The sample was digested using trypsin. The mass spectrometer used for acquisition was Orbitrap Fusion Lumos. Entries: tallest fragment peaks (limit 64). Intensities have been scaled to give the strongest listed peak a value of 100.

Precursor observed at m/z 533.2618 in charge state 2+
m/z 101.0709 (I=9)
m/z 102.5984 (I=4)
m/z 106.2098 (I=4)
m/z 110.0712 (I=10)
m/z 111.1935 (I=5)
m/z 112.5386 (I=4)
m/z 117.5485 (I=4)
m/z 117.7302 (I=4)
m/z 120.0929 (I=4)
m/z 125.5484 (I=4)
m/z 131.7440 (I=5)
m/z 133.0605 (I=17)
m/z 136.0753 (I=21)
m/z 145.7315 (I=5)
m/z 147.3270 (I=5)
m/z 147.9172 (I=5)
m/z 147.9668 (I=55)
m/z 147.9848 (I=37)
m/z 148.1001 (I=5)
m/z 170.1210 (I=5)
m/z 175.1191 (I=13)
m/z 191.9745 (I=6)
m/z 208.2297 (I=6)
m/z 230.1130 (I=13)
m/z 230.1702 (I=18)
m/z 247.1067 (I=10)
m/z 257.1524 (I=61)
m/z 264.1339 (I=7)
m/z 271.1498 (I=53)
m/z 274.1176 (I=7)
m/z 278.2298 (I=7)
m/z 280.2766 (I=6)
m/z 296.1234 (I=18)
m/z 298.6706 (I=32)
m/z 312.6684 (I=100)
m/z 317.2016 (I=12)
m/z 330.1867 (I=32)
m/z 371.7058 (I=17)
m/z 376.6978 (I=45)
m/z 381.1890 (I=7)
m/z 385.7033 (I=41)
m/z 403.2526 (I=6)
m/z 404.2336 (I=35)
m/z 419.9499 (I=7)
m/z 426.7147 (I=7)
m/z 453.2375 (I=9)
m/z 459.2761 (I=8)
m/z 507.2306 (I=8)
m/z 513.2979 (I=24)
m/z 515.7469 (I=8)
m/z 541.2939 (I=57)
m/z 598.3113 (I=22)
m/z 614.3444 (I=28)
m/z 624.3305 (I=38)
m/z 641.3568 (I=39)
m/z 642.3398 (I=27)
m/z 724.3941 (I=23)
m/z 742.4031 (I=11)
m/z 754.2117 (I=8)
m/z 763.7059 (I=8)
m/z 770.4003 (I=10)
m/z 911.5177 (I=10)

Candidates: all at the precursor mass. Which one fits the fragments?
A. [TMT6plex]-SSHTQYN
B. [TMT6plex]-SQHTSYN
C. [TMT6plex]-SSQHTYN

A fits best. b and y ions with a match: 8 for A, 5 for B and 6 for C.

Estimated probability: 95%
Matched peaks: y(1) 133.0605, y(2) 296.1234, b(1) 317.2016, b(2) 404.2336, b(3) 541.2939, b(4) 642.3398, b(5) 770.4003, b(5)^2+ 385.7033, b(4)-18 624.3305, b(4)-18^2+ 312.6684, b(5)-18^2+ 376.6978, a(3) 513.2979, a(4) 614.3444, a(5) 742.4031, int TQ 230.1130, immonium Q 101.0709, immonium H 110.0712, immonium Y 136.0753, cleaved tag 230.1702